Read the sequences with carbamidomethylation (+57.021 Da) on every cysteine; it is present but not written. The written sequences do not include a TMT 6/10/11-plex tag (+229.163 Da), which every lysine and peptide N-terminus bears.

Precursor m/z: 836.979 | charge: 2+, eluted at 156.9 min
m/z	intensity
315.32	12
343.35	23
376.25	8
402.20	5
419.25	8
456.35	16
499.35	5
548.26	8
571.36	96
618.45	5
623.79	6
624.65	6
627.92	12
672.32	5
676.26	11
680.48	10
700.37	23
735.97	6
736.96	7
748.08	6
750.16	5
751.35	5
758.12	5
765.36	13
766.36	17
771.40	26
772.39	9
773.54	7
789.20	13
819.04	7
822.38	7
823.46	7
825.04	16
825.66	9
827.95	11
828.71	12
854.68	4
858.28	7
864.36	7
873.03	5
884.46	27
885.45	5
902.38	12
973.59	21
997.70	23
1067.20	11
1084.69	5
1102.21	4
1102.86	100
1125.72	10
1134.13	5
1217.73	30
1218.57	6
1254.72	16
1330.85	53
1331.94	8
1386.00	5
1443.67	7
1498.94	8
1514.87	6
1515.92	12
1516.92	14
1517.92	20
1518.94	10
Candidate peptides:
  ILDEALLQEMLR, 0.99
PTMs: only the fixed ones | Elemental formula: C71[13C]4H130N17[15N]O22S | Calculated monoisotopic mass: 1671.9432 Da | Matched intensity: 66% | Backbone bonds with an ion: 11 of 11 | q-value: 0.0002 | Source protein: DNA replication licensing factor MCM2 (PAPYR_1114, A0ABQ8UVI4) | Protein positions: 975-986 | Protein's organism: Paratrimastix pyriformis | Measured neutral mass: 1671.943 Da | Order taken from the database: none
Labelled peaks: 1102.86 y(9), 571.36 b(3), 1330.85 y(11), 1217.73 y(10), 884.46 b(6), 771.40 b(5), 343.35 b(1), 997.70 b(7), 700.37 b(4), 973.59 y(8), 1254.72 b(9), 456.35 b(2), 789.20 y(6), 315.32 a(1), 902.38 y(7), 827.95 p-H2O^2+, 676.26 y(5), 1125.72 b(8), 772.39 b(5) iso1, 548.26 y(4), 1331.94 y(11) iso1, 419.25 y(3), 1498.94 b(11), 1218.57 y(10) iso1, 402.20 y(3)-NH3, 1084.69 y(9)-H2O, 672.32 a(4), 1386.00 b(10)

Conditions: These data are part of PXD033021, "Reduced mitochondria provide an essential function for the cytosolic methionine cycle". Origin (species): Paratrimastix pyriformis. Sample conditions: material: cells; tmt channels: differential centrifugation subcellular fractions (LOPIT). enzyme=trypsin. Acquisition details: instrument Orbitrap Fusion, fragmentation CID. Low-resolution MS/MS; allow 0.5 m/z on fragment masses.